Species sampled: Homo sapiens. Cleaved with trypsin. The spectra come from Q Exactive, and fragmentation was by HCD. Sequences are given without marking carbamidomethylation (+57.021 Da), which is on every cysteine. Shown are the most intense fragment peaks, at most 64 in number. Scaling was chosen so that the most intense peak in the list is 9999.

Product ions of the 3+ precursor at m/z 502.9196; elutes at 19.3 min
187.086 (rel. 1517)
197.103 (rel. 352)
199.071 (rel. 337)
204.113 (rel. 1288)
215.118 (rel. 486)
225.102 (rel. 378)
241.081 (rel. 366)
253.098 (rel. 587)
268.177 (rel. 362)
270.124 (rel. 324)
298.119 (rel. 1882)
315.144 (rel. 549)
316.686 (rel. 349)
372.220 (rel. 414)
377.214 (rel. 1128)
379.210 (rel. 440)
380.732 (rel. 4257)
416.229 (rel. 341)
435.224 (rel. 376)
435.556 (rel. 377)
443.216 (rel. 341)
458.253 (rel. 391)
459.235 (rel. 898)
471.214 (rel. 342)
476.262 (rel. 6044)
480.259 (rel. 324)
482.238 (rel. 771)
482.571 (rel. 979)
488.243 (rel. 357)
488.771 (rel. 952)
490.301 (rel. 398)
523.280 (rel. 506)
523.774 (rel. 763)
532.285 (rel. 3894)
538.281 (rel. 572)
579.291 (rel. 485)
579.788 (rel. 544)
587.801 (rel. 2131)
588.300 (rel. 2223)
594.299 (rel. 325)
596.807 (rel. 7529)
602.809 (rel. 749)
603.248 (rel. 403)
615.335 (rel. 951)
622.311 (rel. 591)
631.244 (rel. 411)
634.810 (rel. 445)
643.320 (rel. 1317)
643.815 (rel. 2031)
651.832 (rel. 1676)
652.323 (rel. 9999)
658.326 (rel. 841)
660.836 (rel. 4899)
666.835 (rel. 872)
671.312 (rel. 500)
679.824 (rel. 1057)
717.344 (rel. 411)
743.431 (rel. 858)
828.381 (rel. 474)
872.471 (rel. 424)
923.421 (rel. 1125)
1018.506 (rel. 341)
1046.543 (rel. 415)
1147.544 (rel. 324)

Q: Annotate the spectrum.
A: 298.119 = b2-NH3 | 315.144 = b2 | 316.686 = y5++ | 372.220 = y6-NH3++ | 379.210 = y3 | 380.732 = y6++ | 458.253 = y4-H2O | 459.235 = y4-NH3 | 476.262 = y4 | 480.259 = y8-NH3++ | 488.771 = y8++ | 523.280 = y9-H2O++ | 523.774 = y9-NH3++ | 532.285 = y9++ | 587.801 = y10-H2O++ | 588.300 = y10-NH3++ | 596.807 = y10++ | 615.335 = y5-NH3 | 651.832 = y11-H2O++ | 652.323 = y11-NH3++ | 660.836 = y11++ | 743.431 = y6-NH3 | 872.471 = y7-NH3 | 1046.543 = y9-NH3

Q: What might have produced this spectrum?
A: WQESSEKRPGFR [0.99]

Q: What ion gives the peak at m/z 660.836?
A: The signal at m/z 660.836 is annotated y11++: the last 11 residues (QESSEKRPGFR), charge 2+.

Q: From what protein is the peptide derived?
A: Inactive rhomboid protein 2 (RHBDF2, Q6PJF5), residues 98 to 109.

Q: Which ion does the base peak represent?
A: m/z 652.323 is assigned as y11-NH3++, that is, the last 11 residues (QESSEKRPGFR), charge 2+ after loss of ammonia.

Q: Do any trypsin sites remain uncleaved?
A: 1, namely after K7.